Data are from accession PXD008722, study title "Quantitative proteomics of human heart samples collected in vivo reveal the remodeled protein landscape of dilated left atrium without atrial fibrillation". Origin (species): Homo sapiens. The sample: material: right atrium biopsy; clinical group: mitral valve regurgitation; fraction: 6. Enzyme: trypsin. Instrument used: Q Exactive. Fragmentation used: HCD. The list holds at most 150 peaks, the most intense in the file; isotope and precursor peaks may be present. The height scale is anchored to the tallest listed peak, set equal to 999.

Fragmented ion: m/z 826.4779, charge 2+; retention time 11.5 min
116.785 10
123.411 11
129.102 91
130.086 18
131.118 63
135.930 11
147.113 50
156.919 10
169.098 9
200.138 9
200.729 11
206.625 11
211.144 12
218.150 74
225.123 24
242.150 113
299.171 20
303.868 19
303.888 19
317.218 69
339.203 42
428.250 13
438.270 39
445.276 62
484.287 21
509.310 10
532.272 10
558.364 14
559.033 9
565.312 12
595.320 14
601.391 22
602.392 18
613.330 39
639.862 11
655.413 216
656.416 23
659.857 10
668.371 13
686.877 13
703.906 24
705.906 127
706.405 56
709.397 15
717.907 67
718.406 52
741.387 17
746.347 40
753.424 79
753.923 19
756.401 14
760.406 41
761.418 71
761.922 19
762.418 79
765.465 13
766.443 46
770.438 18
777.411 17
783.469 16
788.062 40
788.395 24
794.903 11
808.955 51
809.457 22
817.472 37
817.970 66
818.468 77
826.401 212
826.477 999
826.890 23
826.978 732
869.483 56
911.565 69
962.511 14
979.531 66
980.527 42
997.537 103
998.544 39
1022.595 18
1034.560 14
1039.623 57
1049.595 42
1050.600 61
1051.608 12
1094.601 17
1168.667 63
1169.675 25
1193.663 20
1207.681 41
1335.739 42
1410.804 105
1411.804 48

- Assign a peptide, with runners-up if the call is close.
  1) LQGGKEQKQPLQVAK (almost certain)

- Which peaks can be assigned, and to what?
  147.11 y1; 218.15 y2; 317.22 y3; 445.28 y4; 558.36 y5; 655.41 y6; 783.47 y7; 911.57 y8; 1039.62 y9; 1168.67 y10; 1410.80 y13; 705.91 y13 2+; 242.15 b2; 299.17 b3; 484.29 b5; 613.33 b6; 741.39 b7; 869.48 b8; 997.54 b9; 1094.60 b10; 1207.68 b11; 1335.74 b12; 668.37 b12 2+; 717.91 b13 2+; 753.42 b14 2+; 129.10 y1-H2O; 130.09 y1-NH3; 200.14 y2-H2O; 428.25 y4-NH3; 766.44 y7-NH3; 1022.60 y9-NH3; 761.42 y14-NH3 2+; 225.12 b2-NH3; 595.32 b6-H2O; 979.53 b9-H2O; 659.86 b12-NH3 2+; 709.40 b13-NH3 2+; 817.47 prec-H2O 2+; 817.97 prec-NH3 2+; 826.48 prec 2+; 211.14 internal-PL; 339.20 internal-QPL; 438.27 internal-PLQV; 509.31 internal-PLQVA; 656.42 y6 isotope; 706.41 y13 2+ isotope; 718.41 b13 2+ isotope; 753.92 b14 2+ isotope; 761.92 y14-NH3 2+ isotope; 818.47 prec-NH3 2+ isotope; 826.98 prec 2+ isotope; 980.53 b9-H2O isotope; 998.54 b9 isotope; 1169.68 y10 isotope; 1411.80 y13 isotope

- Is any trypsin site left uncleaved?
  missed=2; after K5 and K8.

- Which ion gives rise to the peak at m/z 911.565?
  It is y8 at m/z 911.565: the last 8 residues (KQPLQVAK), charge 1+.